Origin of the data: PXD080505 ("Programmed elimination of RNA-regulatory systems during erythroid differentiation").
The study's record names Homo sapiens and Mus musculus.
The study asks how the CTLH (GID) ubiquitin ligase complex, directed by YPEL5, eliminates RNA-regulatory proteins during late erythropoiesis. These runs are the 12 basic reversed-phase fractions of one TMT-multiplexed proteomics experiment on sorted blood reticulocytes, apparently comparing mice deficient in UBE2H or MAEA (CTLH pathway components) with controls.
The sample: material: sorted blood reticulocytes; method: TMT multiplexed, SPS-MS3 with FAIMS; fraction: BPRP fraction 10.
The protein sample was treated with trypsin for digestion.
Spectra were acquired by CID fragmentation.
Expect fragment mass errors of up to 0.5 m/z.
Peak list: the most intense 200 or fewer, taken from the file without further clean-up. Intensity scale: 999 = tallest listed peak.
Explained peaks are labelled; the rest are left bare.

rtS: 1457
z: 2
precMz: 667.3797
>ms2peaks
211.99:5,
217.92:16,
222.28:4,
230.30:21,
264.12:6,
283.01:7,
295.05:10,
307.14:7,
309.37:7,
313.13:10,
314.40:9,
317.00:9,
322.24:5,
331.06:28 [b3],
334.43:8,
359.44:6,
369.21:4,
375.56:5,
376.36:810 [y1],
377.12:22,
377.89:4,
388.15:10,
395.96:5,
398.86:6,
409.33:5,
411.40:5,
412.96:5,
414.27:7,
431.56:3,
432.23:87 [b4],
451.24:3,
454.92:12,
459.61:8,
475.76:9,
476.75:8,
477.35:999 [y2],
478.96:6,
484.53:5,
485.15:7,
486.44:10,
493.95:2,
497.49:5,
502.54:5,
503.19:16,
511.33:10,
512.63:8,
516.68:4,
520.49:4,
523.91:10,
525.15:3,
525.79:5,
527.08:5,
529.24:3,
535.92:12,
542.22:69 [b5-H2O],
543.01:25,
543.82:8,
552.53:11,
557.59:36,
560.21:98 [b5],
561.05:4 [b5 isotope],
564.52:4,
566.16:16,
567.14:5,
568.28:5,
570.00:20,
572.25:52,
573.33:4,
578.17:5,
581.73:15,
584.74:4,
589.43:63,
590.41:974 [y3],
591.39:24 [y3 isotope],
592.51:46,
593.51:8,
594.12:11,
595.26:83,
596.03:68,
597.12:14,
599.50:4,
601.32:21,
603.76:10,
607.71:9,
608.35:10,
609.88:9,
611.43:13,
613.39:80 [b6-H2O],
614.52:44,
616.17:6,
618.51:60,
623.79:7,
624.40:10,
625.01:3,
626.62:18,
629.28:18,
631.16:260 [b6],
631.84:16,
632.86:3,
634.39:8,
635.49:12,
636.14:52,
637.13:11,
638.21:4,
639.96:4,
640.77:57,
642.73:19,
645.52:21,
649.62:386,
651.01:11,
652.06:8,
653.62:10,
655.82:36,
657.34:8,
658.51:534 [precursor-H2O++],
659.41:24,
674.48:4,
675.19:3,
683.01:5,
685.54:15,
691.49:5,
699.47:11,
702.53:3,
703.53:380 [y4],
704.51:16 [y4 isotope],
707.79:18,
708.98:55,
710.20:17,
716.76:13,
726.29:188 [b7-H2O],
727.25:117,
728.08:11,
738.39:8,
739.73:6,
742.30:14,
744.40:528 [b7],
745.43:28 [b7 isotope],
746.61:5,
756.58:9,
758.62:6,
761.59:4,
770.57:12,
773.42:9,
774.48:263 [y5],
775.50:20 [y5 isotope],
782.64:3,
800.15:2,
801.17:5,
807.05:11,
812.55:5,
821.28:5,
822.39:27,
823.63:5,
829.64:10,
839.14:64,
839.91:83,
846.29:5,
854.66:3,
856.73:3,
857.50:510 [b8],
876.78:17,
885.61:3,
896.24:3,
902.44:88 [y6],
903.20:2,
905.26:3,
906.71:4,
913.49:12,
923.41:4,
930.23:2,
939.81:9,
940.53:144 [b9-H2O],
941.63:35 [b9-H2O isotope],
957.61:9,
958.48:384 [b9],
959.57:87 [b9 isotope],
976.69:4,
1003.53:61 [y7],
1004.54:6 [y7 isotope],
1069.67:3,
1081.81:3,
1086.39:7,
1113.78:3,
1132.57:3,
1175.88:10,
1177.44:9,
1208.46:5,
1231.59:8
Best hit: DSQTQAILTK[+229.1629] [confident]
Modified residues: a TMT 6/10/11-plex tag on K10; Precursor mass error: -0.3 ppm; Share of listed intensity explained: 73%; Bond coverage: 7 of 9; Observed mass: 1332.745 Da; Order not fixed by the main ion series: D1-Q3